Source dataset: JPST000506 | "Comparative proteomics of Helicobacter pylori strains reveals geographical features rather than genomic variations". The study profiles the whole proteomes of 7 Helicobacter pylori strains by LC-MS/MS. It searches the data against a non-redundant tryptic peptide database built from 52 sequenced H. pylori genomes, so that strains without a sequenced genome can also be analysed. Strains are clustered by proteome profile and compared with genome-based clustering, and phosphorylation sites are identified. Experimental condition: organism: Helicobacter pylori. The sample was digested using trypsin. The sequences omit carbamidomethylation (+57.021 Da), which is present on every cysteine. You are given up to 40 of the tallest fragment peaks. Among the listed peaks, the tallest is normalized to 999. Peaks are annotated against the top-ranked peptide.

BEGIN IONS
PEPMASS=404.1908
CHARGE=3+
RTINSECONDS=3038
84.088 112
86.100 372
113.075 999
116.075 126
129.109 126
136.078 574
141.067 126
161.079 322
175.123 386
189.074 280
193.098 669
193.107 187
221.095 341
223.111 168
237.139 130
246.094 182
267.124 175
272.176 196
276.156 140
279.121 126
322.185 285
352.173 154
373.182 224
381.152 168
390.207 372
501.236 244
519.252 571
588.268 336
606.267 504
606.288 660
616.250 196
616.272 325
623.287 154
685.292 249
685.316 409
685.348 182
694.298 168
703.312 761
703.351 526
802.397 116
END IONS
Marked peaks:
390.21,y3
519.25,y4
606.29,y5
352.17,y6^2
802.40,y7
246.09,b3
373.18,y3-17
501.24,y4-18
588.27,y5-18
685.32,y6-18
136.08,Imm-Y
Possible identities:
1. GMGYVPSENTR	near certain, 99%
Modifications: none
Elemental formula: C50H79N15O18S
Calculated monoisotopic mass: 1209.5448 Da
Share of listed intensity explained: 31%
Bond coverage: 6 of 10
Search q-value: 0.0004
From protein: DNA-directed RNA polymerase subunit alpha (rpoA, P56001)
Residues: 156-166
Protein's organism: Helicobacter pylori
Order taken from the database: G1-G3, N9-R11